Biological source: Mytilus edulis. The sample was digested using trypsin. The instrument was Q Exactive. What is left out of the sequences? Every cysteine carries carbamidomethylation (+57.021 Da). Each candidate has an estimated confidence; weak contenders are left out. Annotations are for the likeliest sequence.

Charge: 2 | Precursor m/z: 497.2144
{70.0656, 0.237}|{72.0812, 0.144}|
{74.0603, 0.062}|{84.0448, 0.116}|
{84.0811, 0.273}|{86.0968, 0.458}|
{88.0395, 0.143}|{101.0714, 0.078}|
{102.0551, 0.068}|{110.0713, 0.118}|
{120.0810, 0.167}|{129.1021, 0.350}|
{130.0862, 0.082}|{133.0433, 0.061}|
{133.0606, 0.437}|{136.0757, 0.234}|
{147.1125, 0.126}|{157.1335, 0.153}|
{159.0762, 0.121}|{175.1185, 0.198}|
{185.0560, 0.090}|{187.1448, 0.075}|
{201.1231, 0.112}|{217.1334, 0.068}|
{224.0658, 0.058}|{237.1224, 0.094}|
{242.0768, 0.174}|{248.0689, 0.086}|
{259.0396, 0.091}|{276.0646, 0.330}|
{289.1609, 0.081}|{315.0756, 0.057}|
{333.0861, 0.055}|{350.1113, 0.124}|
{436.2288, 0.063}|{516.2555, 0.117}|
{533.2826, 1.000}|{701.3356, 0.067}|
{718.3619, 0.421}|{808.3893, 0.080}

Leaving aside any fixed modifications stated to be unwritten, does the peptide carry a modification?
None to report.

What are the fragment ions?
533.28 is y5, 718.36 is y7, 276.06 is b2, 70.07 is imm(P), 175.12 is y1, 120.08 is imm(F), 88.04 is a1, 516.26 is y5-17, 84.04 is imm(Q-17), 248.07 is a2, 289.16 is y3, 101.07 is imm(Q), 701.34 is y7-17, 436.23 is y4, 133.04 is imm(C(cam)), 315.08 is b3-18, 333.09 is b3

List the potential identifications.
1) DCGQPFGGR (prob. 99%)

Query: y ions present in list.
y1, y3, y4, y5 and y7.

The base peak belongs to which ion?
m/z 533.2826, ion y5, the last 5 residues (PFGGR), charge 1+.

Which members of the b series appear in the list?
b2 and b3.